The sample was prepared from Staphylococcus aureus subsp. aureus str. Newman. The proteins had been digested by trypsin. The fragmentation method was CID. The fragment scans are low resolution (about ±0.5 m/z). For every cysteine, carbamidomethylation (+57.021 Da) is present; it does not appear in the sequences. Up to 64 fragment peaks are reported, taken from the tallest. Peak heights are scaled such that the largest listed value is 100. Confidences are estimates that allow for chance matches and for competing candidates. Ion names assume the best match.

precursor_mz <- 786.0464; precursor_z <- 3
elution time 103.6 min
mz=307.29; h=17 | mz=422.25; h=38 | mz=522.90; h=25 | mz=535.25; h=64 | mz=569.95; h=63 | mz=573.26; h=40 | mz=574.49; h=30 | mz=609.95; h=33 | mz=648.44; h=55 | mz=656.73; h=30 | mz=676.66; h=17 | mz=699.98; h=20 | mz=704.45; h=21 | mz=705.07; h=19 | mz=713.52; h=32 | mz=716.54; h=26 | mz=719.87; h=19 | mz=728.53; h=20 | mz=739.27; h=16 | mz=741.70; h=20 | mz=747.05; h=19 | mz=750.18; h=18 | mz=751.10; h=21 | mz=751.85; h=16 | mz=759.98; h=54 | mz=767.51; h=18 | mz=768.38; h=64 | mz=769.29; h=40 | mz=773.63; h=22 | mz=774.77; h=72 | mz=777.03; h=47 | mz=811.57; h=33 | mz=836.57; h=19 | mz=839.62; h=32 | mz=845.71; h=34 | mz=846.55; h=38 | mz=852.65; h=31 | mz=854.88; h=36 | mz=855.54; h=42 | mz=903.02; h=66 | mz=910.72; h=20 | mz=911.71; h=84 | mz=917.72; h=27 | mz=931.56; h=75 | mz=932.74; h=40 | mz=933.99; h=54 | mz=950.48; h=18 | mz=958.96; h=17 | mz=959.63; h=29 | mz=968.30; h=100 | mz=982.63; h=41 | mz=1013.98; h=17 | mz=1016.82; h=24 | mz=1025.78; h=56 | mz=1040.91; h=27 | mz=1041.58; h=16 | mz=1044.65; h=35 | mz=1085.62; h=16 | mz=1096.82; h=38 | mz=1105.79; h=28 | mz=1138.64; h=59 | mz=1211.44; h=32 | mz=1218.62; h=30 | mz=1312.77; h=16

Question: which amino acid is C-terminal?
The residue is lysine (K).

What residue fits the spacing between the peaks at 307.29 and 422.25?
A difference of 114.96 is observed; it matches aspartate (D), residue mass 115.03.

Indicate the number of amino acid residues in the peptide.
It has 20 residues.

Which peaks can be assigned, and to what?
- 307.29: y2
- 422.25: y3
- 522.90: b9(2+)
- 535.25: y4
- 573.26: b10(2+)
- 648.44: y5
- 656.73: y11(2+)
- 704.45: y12-H2O(2+)
- 713.52: y12(2+) or b6
- 716.54: b13(2+)
- 767.51: b7-NH3
- 773.63: b14(2+)
- 811.57: y6
- 854.88: b15(2+)
- 911.71: b16(2+)
- 931.56: b8
- 932.74: b8 13C
- 968.30: b17(2+)
- 982.63: y8
- 1016.82: b18-H2O(2+)
- 1025.78: b18(2+)
- 1044.65: b9
- 1105.79: b19(2+)
- 1312.77: y11

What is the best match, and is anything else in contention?
RVNEDVAFITDNGNYILDCK (prob. 99%)

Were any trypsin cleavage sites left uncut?
Cleavage was missed after R1, for a total of 1.

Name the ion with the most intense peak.
That's b17(2+) at m/z 968.30, in other words the first 17 residues (RVNEDVAFITDNGNYIL), charge 2+.